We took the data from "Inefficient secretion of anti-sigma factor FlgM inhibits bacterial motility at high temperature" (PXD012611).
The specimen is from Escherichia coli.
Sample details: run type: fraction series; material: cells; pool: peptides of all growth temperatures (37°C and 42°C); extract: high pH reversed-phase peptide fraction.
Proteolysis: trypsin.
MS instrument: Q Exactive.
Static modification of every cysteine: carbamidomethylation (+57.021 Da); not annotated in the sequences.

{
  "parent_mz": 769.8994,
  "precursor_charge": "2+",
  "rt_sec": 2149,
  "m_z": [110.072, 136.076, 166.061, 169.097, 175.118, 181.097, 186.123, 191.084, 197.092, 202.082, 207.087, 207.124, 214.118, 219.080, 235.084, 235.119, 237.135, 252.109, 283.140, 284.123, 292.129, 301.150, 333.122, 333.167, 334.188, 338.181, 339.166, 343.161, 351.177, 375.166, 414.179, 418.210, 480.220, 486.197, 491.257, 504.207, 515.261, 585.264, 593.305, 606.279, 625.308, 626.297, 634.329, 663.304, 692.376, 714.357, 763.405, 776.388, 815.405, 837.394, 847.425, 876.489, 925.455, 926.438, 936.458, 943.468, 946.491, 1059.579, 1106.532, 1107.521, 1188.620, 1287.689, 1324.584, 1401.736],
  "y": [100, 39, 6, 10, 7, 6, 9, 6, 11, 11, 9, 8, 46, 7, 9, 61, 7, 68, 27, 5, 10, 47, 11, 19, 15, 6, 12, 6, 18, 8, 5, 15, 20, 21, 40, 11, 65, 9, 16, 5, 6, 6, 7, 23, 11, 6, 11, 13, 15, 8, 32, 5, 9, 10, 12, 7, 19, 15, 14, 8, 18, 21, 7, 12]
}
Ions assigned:
* 110.072 = imm. H
* 175.118 = y1
* 186.123 = int. NV-CO
* 214.118 = int. NV
* 235.084 = b2-NH3
* 252.109 = b2
* 333.167 = b3-H2O
* 343.161 = int. NVE
* 351.177 = b3
* 480.220 = b4
* 491.257 = y5
* 593.305 = b5
* 606.279 = y6
* 663.304 = y7
* 692.376 = b6
* 763.405 = b7
* 776.388 = y8
* 847.425 = y9
* 876.489 = b8
* 946.491 = y10
* 1059.579 = y11
* 1188.620 = y12
* 1287.689 = y13
* 1401.736 = y14
Proposed sequence: HNVELVAIGN(deam)GTASR - 99%
Molecular formula: C64H107N21O23
Backbone bonds with an ion: 11 of 14
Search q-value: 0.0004
Source protein: Protein YhgF (yhgF, P46837)
Residues: 378-392
Organism: Escherichia coli
Observed mass: 1537.784 Da
Order not shown by the fragments: G11-S14